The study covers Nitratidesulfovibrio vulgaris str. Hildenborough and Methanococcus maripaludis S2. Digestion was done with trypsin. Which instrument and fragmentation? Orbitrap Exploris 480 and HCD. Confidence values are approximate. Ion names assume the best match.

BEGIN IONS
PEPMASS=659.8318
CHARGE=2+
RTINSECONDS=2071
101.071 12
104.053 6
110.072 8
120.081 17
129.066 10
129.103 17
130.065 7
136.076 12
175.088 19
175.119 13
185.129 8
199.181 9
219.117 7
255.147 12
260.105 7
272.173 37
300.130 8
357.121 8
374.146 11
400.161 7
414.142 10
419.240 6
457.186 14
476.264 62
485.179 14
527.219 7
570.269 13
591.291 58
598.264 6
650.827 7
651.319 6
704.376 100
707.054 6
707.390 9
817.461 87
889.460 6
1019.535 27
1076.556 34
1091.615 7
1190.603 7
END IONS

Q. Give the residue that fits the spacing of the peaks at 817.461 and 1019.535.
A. It works out to 202.074, which fits tryptophan (W) with oxidation (residue mass 202.074).

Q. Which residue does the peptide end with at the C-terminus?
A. Residue: arginine (R).

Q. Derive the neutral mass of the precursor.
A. The neutral mass is 1317.649 Da, from (m/z − 1.00728) × 2.

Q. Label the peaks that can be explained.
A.
101.071: a2
120.081: immonium F
129.066: b2
175.119: y1
255.147: y2-NH3
260.105: internal-GW[Oxidation]
272.173: y2
300.130: b4
374.146: internal-NGW[Oxidation]
419.240: y3
476.264: y4
485.179: b5-NH3
591.291: y5
598.264: b6-NH3
650.827: prec-H2O++
651.319: prec-NH3++
704.376: y6
817.461: y7
1019.535: y8
1076.556: y9
1190.603: y10

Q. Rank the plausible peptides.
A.
  GANGW[Oxidation]LLDGFPR: 90%

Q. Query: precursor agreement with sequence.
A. The expected m/z is 659.8306, making the error +1.9 ppm.

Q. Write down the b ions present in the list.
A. b2 and b4.

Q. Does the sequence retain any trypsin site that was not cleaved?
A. Zero.

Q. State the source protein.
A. Adenylate kinase (adk, Q72AR0, Nitratidesulfovibrio vulgaris), residues 76 to 87.